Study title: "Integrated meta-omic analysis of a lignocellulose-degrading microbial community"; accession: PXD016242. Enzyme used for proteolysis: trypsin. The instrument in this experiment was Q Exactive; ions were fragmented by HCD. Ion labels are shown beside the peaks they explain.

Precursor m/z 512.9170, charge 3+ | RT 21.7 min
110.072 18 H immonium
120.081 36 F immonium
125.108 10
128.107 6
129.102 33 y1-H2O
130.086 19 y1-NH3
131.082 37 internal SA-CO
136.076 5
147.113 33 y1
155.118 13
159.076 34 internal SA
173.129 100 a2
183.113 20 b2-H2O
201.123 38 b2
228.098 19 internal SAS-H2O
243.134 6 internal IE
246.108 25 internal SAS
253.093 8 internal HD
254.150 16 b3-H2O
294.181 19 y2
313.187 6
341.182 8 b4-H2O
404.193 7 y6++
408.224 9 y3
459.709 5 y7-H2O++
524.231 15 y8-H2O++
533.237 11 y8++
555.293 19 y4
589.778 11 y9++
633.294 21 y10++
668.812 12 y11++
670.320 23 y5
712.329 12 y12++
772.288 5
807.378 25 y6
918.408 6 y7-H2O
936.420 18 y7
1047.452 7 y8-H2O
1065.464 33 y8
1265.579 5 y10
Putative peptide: LSASIEEHDFNFK (0.99)
PTMs: none
Chemical formula: C69H101N17O23
Monoisotopic mass: 1535.7256 Da
Error: +2.3 ppm
Backbone bonds with an ion: 12 of 12
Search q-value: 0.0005
Protein: Translation initiation factor IF-3 (infC, A3DES8)
Protein positions: 85-97
Organism: Acetivibrio thermocellus